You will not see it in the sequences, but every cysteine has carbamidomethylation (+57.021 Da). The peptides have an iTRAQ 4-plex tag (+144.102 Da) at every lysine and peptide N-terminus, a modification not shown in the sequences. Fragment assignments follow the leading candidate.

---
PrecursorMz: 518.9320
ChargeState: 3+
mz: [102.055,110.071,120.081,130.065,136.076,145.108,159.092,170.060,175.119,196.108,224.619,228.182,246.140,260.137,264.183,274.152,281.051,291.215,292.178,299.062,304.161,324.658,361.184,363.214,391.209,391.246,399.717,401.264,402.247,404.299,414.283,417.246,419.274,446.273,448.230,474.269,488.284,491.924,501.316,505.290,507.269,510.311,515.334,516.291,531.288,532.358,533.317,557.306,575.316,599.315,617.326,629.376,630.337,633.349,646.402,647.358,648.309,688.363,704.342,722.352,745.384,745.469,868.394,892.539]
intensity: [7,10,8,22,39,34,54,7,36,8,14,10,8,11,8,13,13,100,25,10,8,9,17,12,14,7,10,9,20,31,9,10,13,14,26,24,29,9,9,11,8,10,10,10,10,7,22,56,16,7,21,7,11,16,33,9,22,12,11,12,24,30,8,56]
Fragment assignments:
- 102.055: imm(E)
- 145.108: intact tag
- 159.092: imm(W)
- 274.152: b1+
- 291.215: y1+
- 361.184: b2+
- 401.264: y2-H2O+
- 402.247: y2-NH3+
- 419.274: y2+
- 446.273: a3+
- 474.269: b3+
- 516.291: y3-NH3+
- 533.317: y3+
- 557.306: b4-H2O+
- 575.316: b4+
- 630.337: y4-NH3+
- 647.358: y4+
- 704.342: b5-H2O+
- 722.352: b5+
Peptide candidates:
#1 ESLTM[Oxidation]WNNQK [0.99]
Molecular formula: C61[13C]6H107N17[15N]2O21S
Bonds covered: 9 of 9
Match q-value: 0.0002
Observed mass: 1553.774 Da
Order taken from the database: none

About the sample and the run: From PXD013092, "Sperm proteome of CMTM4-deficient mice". Origin (species): Mus musculus. The sample: material: sperm; itraq mix: Cmtm4 knockout and wild type. Protein digestion was performed with trypsin. Tandem mass spectra were obtained on Q Exactive.